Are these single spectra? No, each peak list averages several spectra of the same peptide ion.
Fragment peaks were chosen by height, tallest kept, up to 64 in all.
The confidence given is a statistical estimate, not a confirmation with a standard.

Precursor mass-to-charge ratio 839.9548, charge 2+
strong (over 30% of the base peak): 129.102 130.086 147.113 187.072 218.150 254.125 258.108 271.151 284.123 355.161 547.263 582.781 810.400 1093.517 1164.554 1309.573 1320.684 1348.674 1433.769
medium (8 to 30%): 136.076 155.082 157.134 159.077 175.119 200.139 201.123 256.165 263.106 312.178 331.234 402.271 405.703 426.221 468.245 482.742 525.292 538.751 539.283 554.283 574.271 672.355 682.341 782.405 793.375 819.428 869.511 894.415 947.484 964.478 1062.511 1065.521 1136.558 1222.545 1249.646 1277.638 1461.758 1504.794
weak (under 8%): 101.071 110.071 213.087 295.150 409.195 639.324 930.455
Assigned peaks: y1 at 147.113; y2 at 218.150; y3 at 331.234; y4 at 402.271; y9 at 869.511; b2 at 271.151; b4 at 554.283; b5 at 682.341; b6 at 810.400; b8 at 964.478; b8++ at 482.742; b9 at 1093.517; b9++ at 547.263; b10 at 1164.554; b10++ at 582.781; b11 at 1277.638; b11++ at 639.324; b12 at 1348.674; b13 at 1461.758; y1-H2O at 129.102; y1-NH3 at 130.086; y2-H2O at 200.139; y2-NH3 at 201.123; b2-NH3 at 254.125; b6-NH3 at 793.375; b9-NH3++ at 538.751; b10-NH3++ at 574.271; a6 at 782.405; a9 at 1065.521; a10 at 1136.558; a11 at 1249.646; a12 at 1320.684; a13 at 1433.769; int PG at 155.082; int GE-CO at 159.077; int GE at 187.072; int ALA at 256.165; int GEA at 258.108; int PGE at 284.123; int PGEA at 355.161; int PGEAL at 468.245; int PGEALA at 539.283; Imm-Q at 101.071
Best candidate: NRPWQQPGEALALAK, almost certain
Taxon: Escherichia coli
Residues the ladder does not order: N1-R2, P3-W4, P7-G8

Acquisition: This one is from Escherichia coli. The fragments were produced by HCD.